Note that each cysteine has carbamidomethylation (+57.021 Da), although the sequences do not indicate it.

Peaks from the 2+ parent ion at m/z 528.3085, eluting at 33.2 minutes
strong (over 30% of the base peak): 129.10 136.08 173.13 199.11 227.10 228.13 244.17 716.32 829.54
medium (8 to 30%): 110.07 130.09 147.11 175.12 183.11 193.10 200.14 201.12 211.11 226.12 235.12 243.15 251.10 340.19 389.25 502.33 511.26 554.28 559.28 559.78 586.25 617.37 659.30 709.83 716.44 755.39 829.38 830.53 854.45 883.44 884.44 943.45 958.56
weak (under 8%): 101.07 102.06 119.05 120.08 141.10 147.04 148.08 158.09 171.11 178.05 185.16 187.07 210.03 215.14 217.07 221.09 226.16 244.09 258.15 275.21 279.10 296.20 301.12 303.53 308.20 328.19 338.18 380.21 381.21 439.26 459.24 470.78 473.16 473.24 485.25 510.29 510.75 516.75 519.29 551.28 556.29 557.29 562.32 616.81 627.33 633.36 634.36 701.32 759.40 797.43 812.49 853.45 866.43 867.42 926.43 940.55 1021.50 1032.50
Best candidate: PELVDINKK (confidence 99%)
Chemical formula: C47H82N12O15; Calculated monoisotopic mass: 1054.6023 Da; Mass error: +0.2 ppm; Intensity explained: 30%; Backbone bonds with an ion: 8 of 8; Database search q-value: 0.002; Measured neutral mass: 1054.602 Da; Peptide ends: one end was not made by the enzyme
Peak labels:
102.06: immonium E
129.10: y1-H2O
130.09: y1-NH3
147.11: y1
199.11: a2
227.10: b2
275.21: y2
328.19: int(LVD)
340.19: b3
389.25: y3
439.26: b4
470.78: y8-H2O^2
502.33: y4
554.28: b5
617.37: y5
716.44: y6
812.49: y7-NH3
940.55: y8-H2O
958.56: y8

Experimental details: The sample was taken from Cohnella sp. Sample details: strain: 56 VKM B-36720; genome: JAZDQE000000000; material: culture supernatant (secretome); extract: in-gel tryptic digest. The protein sample was treated with trypsin for digestion. Mass spectrometer Q Exactive HF, fragmentation HCD.